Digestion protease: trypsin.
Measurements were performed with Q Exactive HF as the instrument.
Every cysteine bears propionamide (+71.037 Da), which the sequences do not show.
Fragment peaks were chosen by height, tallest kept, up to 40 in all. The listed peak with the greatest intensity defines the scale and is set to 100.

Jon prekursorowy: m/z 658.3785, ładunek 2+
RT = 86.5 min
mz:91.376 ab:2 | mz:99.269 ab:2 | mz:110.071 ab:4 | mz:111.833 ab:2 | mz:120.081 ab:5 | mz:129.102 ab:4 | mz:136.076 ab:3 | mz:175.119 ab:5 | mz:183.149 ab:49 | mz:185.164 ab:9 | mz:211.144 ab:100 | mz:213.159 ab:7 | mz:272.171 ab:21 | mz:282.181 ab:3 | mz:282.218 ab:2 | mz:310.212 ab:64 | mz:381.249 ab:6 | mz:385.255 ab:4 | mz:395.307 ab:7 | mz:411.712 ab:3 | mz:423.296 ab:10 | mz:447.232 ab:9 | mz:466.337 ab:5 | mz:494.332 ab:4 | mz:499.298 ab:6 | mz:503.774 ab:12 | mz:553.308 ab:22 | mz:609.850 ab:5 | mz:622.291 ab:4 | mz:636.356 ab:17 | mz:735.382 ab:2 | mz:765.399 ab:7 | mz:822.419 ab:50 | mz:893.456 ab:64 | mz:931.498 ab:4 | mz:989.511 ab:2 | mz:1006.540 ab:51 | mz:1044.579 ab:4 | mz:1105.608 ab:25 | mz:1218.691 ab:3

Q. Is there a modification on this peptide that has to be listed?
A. Nope.

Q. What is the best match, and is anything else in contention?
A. PLVIAGEHNIPR, 99%

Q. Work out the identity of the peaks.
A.
110.07  H immonium
175.12  y1
183.15  a2
185.16  LV-CO internal
211.14  b2
213.16  LV internal
272.17  y2
282.22  a3
310.21  b3
385.26  y3
411.71  y7^2
423.30  b4
447.23  y8^2
466.34  a5
494.33  b5
499.30  y4
503.77  y9^2
553.31  y10^2
609.85  y11^2
636.36  y5
765.40  y6
822.42  y7
893.46  y8
931.50  b9
989.51  y9-NH3
1006.54  y9
1044.58  b10
1105.61  y10
1218.69  y11

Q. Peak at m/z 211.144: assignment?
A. That peak, m/z 211.144, is b2: the first 2 residues (PL), charge 1+.

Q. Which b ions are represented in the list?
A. b2, b3, b4, b5, b9 and b10.

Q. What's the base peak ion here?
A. Ion: b2. m/z: 211.144. Corresponds to the first 2 residues (PL), charge 1+.